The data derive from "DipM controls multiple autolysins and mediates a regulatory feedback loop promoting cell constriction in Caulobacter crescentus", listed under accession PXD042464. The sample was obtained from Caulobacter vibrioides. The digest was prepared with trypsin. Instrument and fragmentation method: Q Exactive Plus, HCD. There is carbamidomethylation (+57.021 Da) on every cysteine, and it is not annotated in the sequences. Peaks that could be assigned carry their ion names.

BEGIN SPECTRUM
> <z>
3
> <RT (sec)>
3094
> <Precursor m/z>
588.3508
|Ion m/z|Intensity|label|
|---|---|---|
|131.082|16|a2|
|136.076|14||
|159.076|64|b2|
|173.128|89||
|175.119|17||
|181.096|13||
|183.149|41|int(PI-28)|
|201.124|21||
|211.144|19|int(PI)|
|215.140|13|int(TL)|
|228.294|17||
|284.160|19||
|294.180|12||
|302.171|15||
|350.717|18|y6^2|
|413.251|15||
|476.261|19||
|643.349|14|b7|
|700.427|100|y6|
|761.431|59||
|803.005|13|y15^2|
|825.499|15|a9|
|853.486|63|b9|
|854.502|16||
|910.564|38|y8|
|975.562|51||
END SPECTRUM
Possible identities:
  TGATVRGPIPLPTLIEK 90%
Theoretical neutral mass: 1762.0353 Da
Bonds covered: 4 of 16
Measured neutral mass: 1762.031 Da
Order taken from the database: T1-G2, A3-G7, P8-I9, P10-L11, P12-K17
Further peaks fit a co-eluting peptide: TVTIATLGFPR (2+, m/z 588.34): 175.119 y1 | 201.124 b2 | 302.171 b3 | 476.261 y4 | 761.431 y7 | 975.562 y9